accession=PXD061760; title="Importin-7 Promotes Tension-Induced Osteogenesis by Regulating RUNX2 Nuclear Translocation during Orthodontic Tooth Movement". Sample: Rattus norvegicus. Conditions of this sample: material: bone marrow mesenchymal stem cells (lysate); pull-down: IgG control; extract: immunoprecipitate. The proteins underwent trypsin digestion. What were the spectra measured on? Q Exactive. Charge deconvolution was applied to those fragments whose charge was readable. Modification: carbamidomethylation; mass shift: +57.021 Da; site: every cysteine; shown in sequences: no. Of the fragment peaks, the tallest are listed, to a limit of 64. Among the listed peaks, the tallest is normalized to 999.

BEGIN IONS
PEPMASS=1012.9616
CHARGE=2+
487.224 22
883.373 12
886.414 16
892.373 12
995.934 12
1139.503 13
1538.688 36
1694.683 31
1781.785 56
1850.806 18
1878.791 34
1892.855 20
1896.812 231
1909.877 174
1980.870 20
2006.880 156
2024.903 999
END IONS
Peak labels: 886.414 is y7, 1538.688 is y14, 1909.877 is y17 +NTR, 487.224 is b4, 1139.503 is b11, 1694.683 is b15, 883.373 is b16^2 +A, 1878.791 is b17 +I, 1892.855 is y17-NH3, 1850.806 is a17, 2024.903 is prec
Putative peptide: DNTRPGANSPEMWSEAIK plus a sodium ion in place of a proton (+21.982 Da), site not determined
Reliability: low, 40%
Lower-ranked matches: none close